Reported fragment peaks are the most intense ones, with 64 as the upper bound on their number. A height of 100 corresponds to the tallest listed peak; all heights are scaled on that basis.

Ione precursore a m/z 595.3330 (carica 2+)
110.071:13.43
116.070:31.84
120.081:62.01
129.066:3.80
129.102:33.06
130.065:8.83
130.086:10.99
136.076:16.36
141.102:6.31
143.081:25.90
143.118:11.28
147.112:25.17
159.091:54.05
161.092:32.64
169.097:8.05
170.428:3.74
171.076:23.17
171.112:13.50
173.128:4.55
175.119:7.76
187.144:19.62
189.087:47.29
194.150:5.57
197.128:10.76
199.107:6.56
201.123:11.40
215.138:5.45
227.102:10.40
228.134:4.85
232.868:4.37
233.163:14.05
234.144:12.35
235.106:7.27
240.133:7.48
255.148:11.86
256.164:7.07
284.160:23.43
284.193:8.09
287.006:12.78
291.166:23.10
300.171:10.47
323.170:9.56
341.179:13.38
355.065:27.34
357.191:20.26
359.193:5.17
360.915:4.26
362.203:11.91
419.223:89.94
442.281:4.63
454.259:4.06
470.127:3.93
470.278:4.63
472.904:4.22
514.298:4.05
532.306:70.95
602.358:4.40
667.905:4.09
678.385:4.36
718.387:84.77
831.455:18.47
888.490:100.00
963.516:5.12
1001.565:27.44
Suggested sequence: STIGLWIGAGSK - firm, 99%
Molecular formula: C54H88N14O16; Calculated monoisotopic mass: 1188.6503 Da; Intensity explained: 67%; Backbone bonds with an ion: 10 of 11; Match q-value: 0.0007; Measured neutral mass: 1188.651 Da; Termini: one end was not made by the enzyme
Peak annotations: y1 (147.11), y2 (234.14), y3 (291.17), y4 (362.20), y5 (419.22), y6 (532.31), y7 (718.39), y9 (888.49), y10 (1001.57), b2 (189.09), b4 (359.19), y1-H2O (129.10), y1-NH3 (130.09), y6-H2O (514.30), b2-H2O (171.08), b3-H2O (284.16), b4-H2O (341.18), b5-H2O (454.26), a2 (161.09), int. GA (129.07), int. IG-CO (143.12), int. IG (171.11), int. TI-CO (187.14), int. TI-H2O (197.13), int. TI (215.14), int. LW (300.17), int. GLW (357.19), int. IGLW (470.28), imm. W (159.09)

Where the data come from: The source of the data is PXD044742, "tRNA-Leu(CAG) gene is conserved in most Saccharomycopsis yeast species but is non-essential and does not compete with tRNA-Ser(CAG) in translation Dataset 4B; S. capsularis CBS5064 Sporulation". Material from Saccharomycopsis capsularis was analysed. The sample: strain: CBS 5064; material: cells; treatment: sporulation conditions; medium: YM agar; time: 24 days at 25 °C. Peptides were generated by digestion with trypsin. Spectra were acquired on Q Exactive. Charge deconvolution was applied to those fragments whose charge was readable.